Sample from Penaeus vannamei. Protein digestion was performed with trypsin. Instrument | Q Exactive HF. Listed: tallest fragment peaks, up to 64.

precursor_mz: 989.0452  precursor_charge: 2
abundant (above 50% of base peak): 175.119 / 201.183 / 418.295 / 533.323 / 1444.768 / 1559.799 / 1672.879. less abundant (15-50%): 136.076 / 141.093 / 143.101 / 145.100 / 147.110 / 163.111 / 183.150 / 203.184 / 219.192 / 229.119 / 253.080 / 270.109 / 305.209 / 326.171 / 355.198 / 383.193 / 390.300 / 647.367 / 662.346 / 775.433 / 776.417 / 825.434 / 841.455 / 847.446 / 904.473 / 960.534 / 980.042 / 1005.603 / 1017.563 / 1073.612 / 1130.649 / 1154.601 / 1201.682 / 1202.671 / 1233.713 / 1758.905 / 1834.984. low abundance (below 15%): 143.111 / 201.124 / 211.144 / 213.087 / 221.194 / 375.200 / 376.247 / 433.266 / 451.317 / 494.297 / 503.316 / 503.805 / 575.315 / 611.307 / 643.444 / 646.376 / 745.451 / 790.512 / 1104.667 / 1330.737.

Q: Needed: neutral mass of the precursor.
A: Neutral mass: 1976.076 Da; formula: (m/z − 1.00728) × 2.

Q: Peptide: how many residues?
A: It has 15 residues.

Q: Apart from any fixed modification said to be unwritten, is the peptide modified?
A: Yes, modified as follows: an iTRAQ 8-plex tag on the N-terminus.

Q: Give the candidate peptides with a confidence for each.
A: (+304.21)-IDNEALLELSSLAER
Match confidence: near certain
Also possible: none

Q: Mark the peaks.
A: y1 at 175.12; int(LS) at 201.12; y3 at 375.20; a1 at 390.30; b1 at 418.30; b2 at 533.32; y5 at 575.32; b3 at 647.37; y6 at 662.35; y7 at 775.43; b4 at 776.42; b5 at 847.45; y8 at 904.47; b6 at 960.53; precursor-H2O(2+) at 980.04; y9 at 1017.56; b7 at 1073.61; y10 at 1130.65; y11 at 1201.68; b8 at 1202.67; y12 at 1330.74; y13 at 1444.77; y14 at 1559.80

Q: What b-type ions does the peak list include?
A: b1, b2, b3, b4, b5, b6, b7 and b8.

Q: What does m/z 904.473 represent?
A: The ion y8 accounts for m/z 904.473: the last 8 residues (ELSSLAER), charge 1+.

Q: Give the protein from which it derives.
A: RuvB-like helicase (C7M84_013244, A0A3R7LZA0), residues 386 to 400 (shared; other genes: 1).